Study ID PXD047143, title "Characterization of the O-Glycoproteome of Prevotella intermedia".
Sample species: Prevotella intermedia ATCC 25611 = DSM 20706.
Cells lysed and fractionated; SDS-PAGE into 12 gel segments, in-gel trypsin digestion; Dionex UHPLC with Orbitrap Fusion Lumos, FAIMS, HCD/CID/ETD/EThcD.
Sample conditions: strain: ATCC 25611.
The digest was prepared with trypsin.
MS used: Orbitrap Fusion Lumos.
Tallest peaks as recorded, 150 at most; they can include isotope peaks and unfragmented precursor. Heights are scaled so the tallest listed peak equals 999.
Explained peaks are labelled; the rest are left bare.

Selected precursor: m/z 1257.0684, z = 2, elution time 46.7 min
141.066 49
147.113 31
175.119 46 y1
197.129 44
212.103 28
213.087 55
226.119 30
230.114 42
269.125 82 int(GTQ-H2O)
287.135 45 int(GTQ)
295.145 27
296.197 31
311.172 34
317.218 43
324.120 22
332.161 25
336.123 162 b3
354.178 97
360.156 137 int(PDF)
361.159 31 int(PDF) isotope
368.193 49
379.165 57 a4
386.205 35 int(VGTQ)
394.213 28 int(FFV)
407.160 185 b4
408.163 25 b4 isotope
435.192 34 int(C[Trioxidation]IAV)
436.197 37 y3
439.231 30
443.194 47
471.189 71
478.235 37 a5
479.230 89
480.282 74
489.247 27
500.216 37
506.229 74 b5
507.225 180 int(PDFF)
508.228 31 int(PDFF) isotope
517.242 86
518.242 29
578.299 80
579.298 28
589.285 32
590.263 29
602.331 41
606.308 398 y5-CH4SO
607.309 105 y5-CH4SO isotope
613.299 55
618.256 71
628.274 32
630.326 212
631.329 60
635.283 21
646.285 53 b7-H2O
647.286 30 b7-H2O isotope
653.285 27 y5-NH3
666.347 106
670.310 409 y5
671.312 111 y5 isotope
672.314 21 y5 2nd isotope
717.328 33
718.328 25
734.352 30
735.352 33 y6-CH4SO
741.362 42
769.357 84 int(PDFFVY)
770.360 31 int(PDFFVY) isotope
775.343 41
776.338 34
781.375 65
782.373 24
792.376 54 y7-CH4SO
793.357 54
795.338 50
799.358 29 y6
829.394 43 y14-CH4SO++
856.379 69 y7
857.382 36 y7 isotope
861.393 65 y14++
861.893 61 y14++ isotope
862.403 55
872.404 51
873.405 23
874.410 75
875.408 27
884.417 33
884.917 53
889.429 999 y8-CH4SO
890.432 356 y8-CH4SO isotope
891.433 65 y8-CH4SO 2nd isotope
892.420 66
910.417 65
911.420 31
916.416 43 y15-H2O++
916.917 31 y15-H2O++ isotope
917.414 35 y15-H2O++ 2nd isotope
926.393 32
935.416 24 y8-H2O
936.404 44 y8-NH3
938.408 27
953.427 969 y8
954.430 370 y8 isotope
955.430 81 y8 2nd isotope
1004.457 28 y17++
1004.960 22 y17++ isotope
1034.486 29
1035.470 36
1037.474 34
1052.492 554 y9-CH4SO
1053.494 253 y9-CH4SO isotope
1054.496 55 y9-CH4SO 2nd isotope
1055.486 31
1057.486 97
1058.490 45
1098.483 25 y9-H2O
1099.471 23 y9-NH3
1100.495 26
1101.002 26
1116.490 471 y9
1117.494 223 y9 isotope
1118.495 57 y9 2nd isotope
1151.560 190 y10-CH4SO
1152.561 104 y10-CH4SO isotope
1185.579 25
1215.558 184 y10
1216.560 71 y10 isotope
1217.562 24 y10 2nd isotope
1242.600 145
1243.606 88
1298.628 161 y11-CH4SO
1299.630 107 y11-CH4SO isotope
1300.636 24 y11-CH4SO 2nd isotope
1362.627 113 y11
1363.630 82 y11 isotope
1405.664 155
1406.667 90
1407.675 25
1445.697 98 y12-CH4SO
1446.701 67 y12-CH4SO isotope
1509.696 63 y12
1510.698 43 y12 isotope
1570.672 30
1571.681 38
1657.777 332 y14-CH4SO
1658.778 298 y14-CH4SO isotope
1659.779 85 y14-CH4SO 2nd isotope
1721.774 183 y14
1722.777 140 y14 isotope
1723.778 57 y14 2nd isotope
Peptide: AC[Trioxidation]IAVGTQPDFFVYPGEPHNM[Oxidation]R
Est. probability: 85%
Modified residues: trioxidation on C2 and oxidation on M21 | Chemical formula: C110H161N29O35S2 | Explained intensity: 73% | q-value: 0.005